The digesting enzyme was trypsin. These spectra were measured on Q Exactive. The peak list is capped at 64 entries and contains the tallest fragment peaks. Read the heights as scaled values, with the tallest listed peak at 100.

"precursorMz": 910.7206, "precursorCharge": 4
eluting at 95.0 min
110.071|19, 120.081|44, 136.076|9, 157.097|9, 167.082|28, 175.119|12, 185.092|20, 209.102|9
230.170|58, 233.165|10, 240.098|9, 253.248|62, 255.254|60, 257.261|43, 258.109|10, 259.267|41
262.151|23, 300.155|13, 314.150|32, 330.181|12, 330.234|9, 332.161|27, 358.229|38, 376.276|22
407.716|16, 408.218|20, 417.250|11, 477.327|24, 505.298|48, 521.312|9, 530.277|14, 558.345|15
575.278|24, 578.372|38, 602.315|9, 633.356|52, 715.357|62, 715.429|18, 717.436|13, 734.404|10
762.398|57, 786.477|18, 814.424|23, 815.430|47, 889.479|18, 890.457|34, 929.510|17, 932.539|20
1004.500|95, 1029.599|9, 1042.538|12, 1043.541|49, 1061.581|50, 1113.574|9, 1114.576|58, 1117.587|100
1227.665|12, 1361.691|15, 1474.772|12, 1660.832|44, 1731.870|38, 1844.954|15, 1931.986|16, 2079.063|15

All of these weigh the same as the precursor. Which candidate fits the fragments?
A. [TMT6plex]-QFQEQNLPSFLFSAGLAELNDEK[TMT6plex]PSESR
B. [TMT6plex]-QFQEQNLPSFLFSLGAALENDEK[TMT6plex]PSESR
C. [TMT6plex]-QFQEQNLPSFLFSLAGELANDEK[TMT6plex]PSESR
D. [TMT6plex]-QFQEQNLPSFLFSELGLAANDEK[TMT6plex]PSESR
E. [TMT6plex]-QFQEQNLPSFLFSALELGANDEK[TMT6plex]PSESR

Best fit: C

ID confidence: almost certain
Fragment matches: 1117.59 [b7] | 1004.50 [b6] | 230.17 [whole tag] | 762.40 [b4] | 633.36 [b3] | 1061.58 [y7] | 505.30 [b2] | 1660.83 [y13] | 120.08 [imm(F)] | 358.23 [b1] | 1731.87 [y14] | 890.46 [b5] | 314.15 [internal PSF-H2O] | 167.08 [internal PS-H2O] | 332.16 [internal PSF] | 575.28 [y5] | 262.15 [y2] | 932.54 [y6] | 185.09 [internal PS] | 1931.99 [y16] | 1361.69 [y10] | 1844.95 [y15] | 2079.06 [y17] | 300.16 [internal GEL] | 175.12 [y1] | 1474.77 [y11] | 734.40 [a4] | 258.11 [internal QE] | 330.23 [a1] | 157.10 [internal PS-CO] | 240.10 [internal QE-H2O]
Likely also present: [TMT6plex]-GQDAGGVLDAIGETIAEIAHTTK[TMT6plex] [z=3] - 376.28 [y1] | 477.33 [y2] | 530.28 [b3] | 578.37 [y3] | 715.36 [b6] | 715.43 [y4] | 814.42 [b7] | 1042.54 [b9] | 1113.57 [b10]